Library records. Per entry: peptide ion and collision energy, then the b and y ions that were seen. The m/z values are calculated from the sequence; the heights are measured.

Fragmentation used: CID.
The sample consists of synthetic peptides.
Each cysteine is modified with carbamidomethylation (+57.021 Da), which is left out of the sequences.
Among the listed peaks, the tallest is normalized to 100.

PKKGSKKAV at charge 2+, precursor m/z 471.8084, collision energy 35
189.1234 6 <y2>
226.1550 44 <b2>
317.2183 14 <y3>
354.2500 11 <b3>
359.2345 19 <y7(2+)>
377.7503 39 <b7(2+)>
411.2714 8 <b4>
413.2689 61 <b8(2+)>
423.2820 89 <y8(2+)>
445.3133 17 <y4>
498.3035 3 <b5>
532.3453 8 <y5>
589.3668 47 <y6>
626.3984 31 <b6>
717.4617 100 <y7>
754.4934 19 <b7>
845.5567 6 <y8>

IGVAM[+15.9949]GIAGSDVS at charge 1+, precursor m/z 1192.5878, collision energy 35
488.2537 3 <b5>
535.2358 2 <y6>
545.2752 6 <b6>
648.3199 3 <y7>
658.3593 17 <b7>
705.3414 4 <y8>
729.3964 19 <b8>
786.4178 6 <b9>
852.3768 9 <y9>
873.4499 6 <b10>
923.4139 9 <y10>
988.4768 48 <b11>
1022.4823 2 <y11>
1079.5038 1 <y12>
1087.5452 100 <b12>

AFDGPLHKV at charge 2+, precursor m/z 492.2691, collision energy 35
219.1128 38 <b2>
246.1812 23 <y2>
325.7029 35 <y6(2+)>
334.1397 42 <b3>
369.6821 4 <b7(2+)>
383.2401 58 <y3>
391.1612 8 <b4>
433.7296 42 <b8(2+)>
456.7505 46 <y8(2+)>
593.3770 27 <y5>
601.2980 100 <b6>
650.3984 85 <y6>
738.3569 27 <b7>
765.4254 100 <y7>
866.4519 8 <b8>

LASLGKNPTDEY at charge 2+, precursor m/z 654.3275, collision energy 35
272.1605 10 <b3>
285.6841 2 <b6(2+)>
311.1237 6 <y2>
385.2445 7 <b4>
426.1507 8 <y3>
433.6982 2 <y7(2+)>
442.2660 7 <b5>
462.2089 4 <y8(2+)>
499.2693 9 <b10(2+)>
518.7509 5 <y9(2+)>
527.1984 4 <y4>
562.2669 66 <y10(2+)>
563.7906 71 <b11(2+)>
570.3610 19 <b6>
597.7855 12 <y11(2+)>
624.2512 44 <y5>
684.4039 35 <b7>
738.2941 19 <y6>
781.4567 2 <b8>
866.3890 19 <y7>
882.5043 16 <b9>
923.4105 100 <y8>
997.5313 35 <b10>
1036.4945 14 <y9>
1123.5266 25 <y10>
1126.5739 11 <b11>
1194.5637 2 <y11>

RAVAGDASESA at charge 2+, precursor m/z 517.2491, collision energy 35
177.0870 19 <y2>
228.1455 2 <b2>
306.1296 4 <y3>
327.2139 3 <b3>
364.6879 3 <b8(2+)>
393.1616 7 <y4>
398.2510 9 <b4>
429.2092 19 <b9(2+)>
455.2725 14 <b5>
464.1987 31 <y5>
472.7253 100 <b10(2+)>
570.2994 9 <b6>
579.2256 1 <y6>
636.2471 5 <y7>
641.3365 20 <b7>
707.2842 3 <y8>
728.3686 16 <b8>
806.3527 3 <y9>
857.4112 70 <b9>
944.4432 2 <b10>

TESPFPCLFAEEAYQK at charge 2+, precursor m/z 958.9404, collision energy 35
318.1296 1 <b3>
438.2347 3 <y3>
509.2718 4 <y4>
562.2507 7 <b5>
638.3144 4 <y5>
678.3187 37 <y11(2+)>
751.8528 11 <y12(2+)>
767.3570 6 <y6>
800.3792 87 <y13(2+)>
838.3941 13 <y7>
843.8953 100 <y14(2+)>
932.4182 6 <b8>
985.4625 15 <y8>
1079.4867 4 <b9>
1098.5466 6 <y9>
1150.5238 3 <b10>
1258.5773 4 <y10>
1279.5664 2 <b11>
1355.6300 67 <y11>
1408.6089 2 <b12>
1479.6461 2 <b13>
1502.6985 3 <y12>
1599.7512 6 <y13>
1642.7094 1 <b14>
1686.7832 2 <y14>
1770.7679 2 <b15>

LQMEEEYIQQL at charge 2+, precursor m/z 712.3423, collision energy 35
242.1499 19 <b2>
260.1605 16 <y2>
373.1904 6 <b3>
388.2191 42 <y3>
501.3031 26 <y4>
502.2330 19 <b4>
631.2756 35 <b5>
664.3665 97 <y5>
760.3182 81 <b6>
793.4091 23 <y6>
922.4517 6 <y7>
923.3815 42 <b7>
1036.4656 100 <b8>
1051.4943 10 <y8>
1164.5242 32 <b9>
1292.5828 6 <b10>

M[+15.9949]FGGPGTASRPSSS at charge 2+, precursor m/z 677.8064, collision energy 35
295.1111 24 <b2>
346.1721 1 <y7(2+)>
352.1326 17 <b3>
377.1667 52 <y4>
396.6960 1 <y8(2+)>
409.1540 21 <b4>
473.7331 10 <y10(2+)>
489.7267 3 <b10(2+)>
502.2438 8 <y11(2+)>
506.2068 3 <b5>
530.7545 9 <y12(2+)>
533.2678 25 <y5>
538.2531 3 <b11(2+)>
563.2283 9 <b6>
581.7691 13 <b12(2+)>
604.2888 6 <y13(2+)>
620.2998 63 <y6>
625.2852 33 <b13(2+)>
664.2759 9 <b7>
691.3369 72 <y7>
735.3130 10 <b8>
792.3846 22 <y8>
822.3451 6 <b9>
849.4061 8 <y9>
946.4589 91 <y10>
978.4462 100 <b10>
1003.4803 47 <y11>
1060.5018 73 <y12>
1207.5702 3 <y13>

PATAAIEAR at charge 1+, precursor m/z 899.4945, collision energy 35
270.1448 6 <b3>
341.1819 15 <b4>
375.1987 8 <y3>
412.2191 100 <b5>
525.3031 58 <b6>
559.3198 29 <y5>
630.3569 25 <y6>
654.3457 52 <b7>
725.3828 95 <b8>
731.4046 26 <y7>
802.4418 16 <y8>